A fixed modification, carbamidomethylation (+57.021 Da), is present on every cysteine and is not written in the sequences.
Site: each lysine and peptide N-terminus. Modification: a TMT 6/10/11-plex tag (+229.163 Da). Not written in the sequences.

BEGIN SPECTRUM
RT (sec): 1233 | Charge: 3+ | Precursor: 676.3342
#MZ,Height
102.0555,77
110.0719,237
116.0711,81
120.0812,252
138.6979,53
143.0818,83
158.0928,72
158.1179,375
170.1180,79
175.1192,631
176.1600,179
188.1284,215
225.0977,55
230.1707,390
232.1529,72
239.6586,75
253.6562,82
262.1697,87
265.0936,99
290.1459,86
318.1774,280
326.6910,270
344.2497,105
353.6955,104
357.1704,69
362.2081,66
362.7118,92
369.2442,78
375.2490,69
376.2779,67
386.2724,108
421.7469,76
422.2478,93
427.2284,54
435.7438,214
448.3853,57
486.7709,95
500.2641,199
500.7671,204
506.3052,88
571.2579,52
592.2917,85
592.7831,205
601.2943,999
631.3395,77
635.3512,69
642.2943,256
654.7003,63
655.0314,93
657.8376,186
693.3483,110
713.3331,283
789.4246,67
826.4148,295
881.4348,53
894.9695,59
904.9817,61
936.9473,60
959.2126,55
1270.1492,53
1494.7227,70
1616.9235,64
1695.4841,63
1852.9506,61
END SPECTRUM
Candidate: RHEAFESDLAAH(+15.99)QDR - more likely than not, 75%
Measured neutral mass: 2025.981 Da
Ions assigned:
102.0555 imm. E
110.0719 imm. H
120.0812 imm. F
143.0818 internal AA
158.0928 y1-NH3
175.1192 y1
225.0977 internal AH(+15.99)
230.1707 whole tag
253.6562 b2-NH3²⁺
262.1697 b2²⁺
290.1459 y2
318.1774 b3-NH3²⁺
326.6910 b3²⁺
353.6955 b4-NH3²⁺
357.1704 y6²⁺
362.2081 b4²⁺
386.2724 b1
427.2284 b5-NH3²⁺
435.7438 b5²⁺
500.2641 b6²⁺
500.7671 b6²⁺ isotope
506.3052 b2-NH3
571.2579 y4
592.2917 b8-H2O²⁺
592.7831 b8-NH3²⁺
601.2943 b8²⁺
635.3512 b3-NH3
642.2943 y5
657.8376 b9²⁺
693.3483 b10²⁺
713.3331 y6
826.4148 y7

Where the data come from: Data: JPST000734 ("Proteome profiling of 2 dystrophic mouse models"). Sample origin: Mus musculus. Recorded for this sample: strain: C57BL/6 background; material: tibialis anterior muscle; health: mixed: healthy and Duchenne muscular dystrophy models; time: 80 weeks of age; multiplexed genotypes: wild type, mdx, mdx52 (3 mice each); fraction: IEF fraction 64. Protease for the digest: trypsin. Fragmentation: HCD; instrument: Q Exactive.